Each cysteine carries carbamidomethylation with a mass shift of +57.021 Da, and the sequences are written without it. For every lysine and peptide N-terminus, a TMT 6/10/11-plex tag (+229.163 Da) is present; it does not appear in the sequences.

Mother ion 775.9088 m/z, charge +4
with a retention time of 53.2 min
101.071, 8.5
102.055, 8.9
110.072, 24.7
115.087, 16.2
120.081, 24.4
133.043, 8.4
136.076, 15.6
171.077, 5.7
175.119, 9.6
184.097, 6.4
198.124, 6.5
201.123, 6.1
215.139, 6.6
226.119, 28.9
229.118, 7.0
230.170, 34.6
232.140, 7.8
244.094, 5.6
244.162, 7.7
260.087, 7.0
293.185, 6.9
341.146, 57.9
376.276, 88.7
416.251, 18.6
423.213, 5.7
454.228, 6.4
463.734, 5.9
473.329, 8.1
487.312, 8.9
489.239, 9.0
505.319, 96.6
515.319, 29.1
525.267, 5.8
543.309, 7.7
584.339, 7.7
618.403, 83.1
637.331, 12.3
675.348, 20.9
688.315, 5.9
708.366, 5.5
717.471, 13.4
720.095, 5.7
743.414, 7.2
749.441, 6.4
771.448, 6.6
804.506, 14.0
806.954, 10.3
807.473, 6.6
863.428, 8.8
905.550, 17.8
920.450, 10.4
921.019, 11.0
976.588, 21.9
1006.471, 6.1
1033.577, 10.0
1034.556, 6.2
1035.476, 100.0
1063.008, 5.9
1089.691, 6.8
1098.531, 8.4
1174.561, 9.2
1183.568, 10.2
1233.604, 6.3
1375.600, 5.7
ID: WVCTSGDPQDLAVTDHLATSVLEK
How sure: 0.99
Formula: C130[13C]8H220N32[15N]2O44S
Monoisotopic mass: 3099.5952 Da
Precursor mass error: +3.5 ppm
Intensity explained: 79%
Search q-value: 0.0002
Taxon: Mus musculus
Observed mass: 3099.606 Da
Marked peaks:
101.071, 8.5 (imm(Q))
102.055, 8.9 (imm(E))
110.072, 24.7 (imm(H))
115.087, 16.2 (unassigned)
120.081, 24.4 (unassigned)
133.043, 8.4 (imm(C(cam)))
136.076, 15.6 (unassigned)
171.077, 5.7 (unassigned)
175.119, 9.6 (unassigned)
184.097, 6.4 (unassigned)
198.124, 6.5 (int PQ-28)
201.123, 6.1 (int VT)
215.139, 6.6 (unassigned)
226.119, 28.9 (int PQ)
229.118, 7.0 (int DL)
230.170, 34.6 (cleaved tag)
232.140, 7.8 (unassigned)
244.094, 5.6 (int QD)
244.162, 7.7 (unassigned)
260.087, 7.0 (int SGD)
293.185, 6.9 (unassigned)
341.146, 57.9 (int DPQ)
376.276, 88.7 (y1)
416.251, 18.6 (b1)
423.213, 5.7 (unassigned)
454.228, 6.4 (int PQDL)
463.734, 5.9 (unassigned)
473.329, 8.1 (unassigned)
487.312, 8.9 (y2-18)
489.239, 9.0 (unassigned)
505.319, 96.6 (y2)
515.319, 29.1 (b2)
525.267, 5.8 (int PQDLA)
543.309, 7.7 (unassigned)
584.339, 7.7 (unassigned)
618.403, 83.1 (y3)
637.331, 12.3 (unassigned)
675.348, 20.9 (b3)
688.315, 5.9 (unassigned)
708.366, 5.5 (unassigned)
717.471, 13.4 (y4)
720.095, 5.7 (unassigned)
743.414, 7.2 (unassigned)
749.441, 6.4 (unassigned)
771.448, 6.6 (y12^2+)
804.506, 14.0 (y5)
806.954, 10.3 (y13^2+)
807.473, 6.6 (unassigned)
863.428, 8.8 (b5)
905.550, 17.8 (y6)
920.450, 10.4 (b6)
921.019, 11.0 (y15^2+)
976.588, 21.9 (y7)
1006.471, 6.1 (b16^2+)
1033.577, 10.0 (y17^2+)
1034.556, 6.2 (unassigned)
1035.476, 100.0 (b7)
1063.008, 5.9 (b17^2+)
1089.691, 6.8 (unassigned)
1098.531, 8.4 (b18^2+)
1174.561, 9.2 (unassigned)
1183.568, 10.2 (b20-18^2+)
1233.604, 6.3 (b21-17^2+)
1375.600, 5.7 (b10)

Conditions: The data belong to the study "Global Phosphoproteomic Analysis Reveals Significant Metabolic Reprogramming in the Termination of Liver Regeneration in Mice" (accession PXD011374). Sample: Mus musculus. Recorded for this sample: material: liver; extract: phosphopeptides (IMAC enrichment). Proteolytic enzyme: trypsin. Spectra were recorded on Q Exactive Plus using HCD fragmentation.